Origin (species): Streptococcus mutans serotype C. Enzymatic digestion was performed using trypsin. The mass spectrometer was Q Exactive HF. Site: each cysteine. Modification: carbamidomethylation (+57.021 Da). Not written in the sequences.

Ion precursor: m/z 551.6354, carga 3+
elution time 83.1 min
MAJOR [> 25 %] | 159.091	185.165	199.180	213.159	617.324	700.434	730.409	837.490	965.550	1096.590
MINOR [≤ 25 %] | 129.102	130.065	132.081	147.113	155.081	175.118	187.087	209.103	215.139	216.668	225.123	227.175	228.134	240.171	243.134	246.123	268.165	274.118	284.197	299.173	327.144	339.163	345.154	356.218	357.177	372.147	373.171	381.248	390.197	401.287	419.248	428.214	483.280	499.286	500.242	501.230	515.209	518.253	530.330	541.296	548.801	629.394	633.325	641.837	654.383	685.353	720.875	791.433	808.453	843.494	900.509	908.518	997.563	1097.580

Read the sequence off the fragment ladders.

The precursor ion at m/z 551.6354 carries charge 3+, so its neutral mass is 1651.884 Da.

y fragments, read from the C-terminus, starting with one water and one proton (19.018):
y1 175.118: +156.100 = R
y3 401.287: +226.169 = a gap consistent with L/I + L/I
y4 530.330: +129.043 = E
y5 629.394: +99.064 = V
y6 700.434: +71.040 = A
y7 837.490: +137.056 = H
y8 908.518: +71.028 = A
y9 965.550: +57.032 = G
y10 1096.590: +131.040 = M
Last y ion to MH+: 556.30 = a stretch that the mass alone does not identify

b series, read from the N-terminus, beginning at a proton (1.007):
b2 213.159: +212.152 = a gap, perhaps L/I + V
b3 284.197: +71.038 = A

Across the two ladders, b 284.197 to the complement of y 1096.590: 273.11 = a gap, perhaps C(+57.02) + L/I, or S + W

From these steps alone: <gap 212.152>A<gap 273.11>MGAHAVE<gap 226.169>R.

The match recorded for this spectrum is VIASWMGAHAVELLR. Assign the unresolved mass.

VI accounts for the 212.152 gap (calc. 212.152).
SW accounts for the 273.11 gap (calc. 273.111).
LL accounts for the 226.169 gap (calc. 226.168).
Total: 1651.887 Da calculated, 1651.884 Da from the precursor.

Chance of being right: 0.99
Identified fragments: 159.091 (imm. W); 175.118 (y1); 185.165 (a2); 209.103 (int. AH); 213.159 (b2); 215.139 (int. EL-CO); 225.123 (int. EL-H2O); 243.134 (int. EL); 246.123 (int. SW-CO); 274.118 (int. SW); 284.197 (b3); 327.144 (int. ASW-H2O); 345.154 (int. ASW); 401.287 (y3); 419.248 (y7^2); 483.280 (y9^2); 530.330 (y4); 548.801 (y10^2); 629.394 (y5); 633.325 (y11-NH3^2); 641.837 (y11^2); 685.353 (y12^2); 700.434 (y6); 720.875 (y13^2); 837.490 (y7); 908.518 (y8); 965.550 (y9); 1096.590 (y10)
Looks chimeric with: LLELNAPGIIVQNEK, 3+, precursor 550.99. Ions: 147.113 (y1); 227.175 (b2); 356.218 (b3); 390.197 (y3); 518.253 (y4); 617.324 (y5); 654.383 (b6); 730.409 (y6); 808.453 (b8); 843.494 (y7); 900.509 (y8); 997.563 (y9)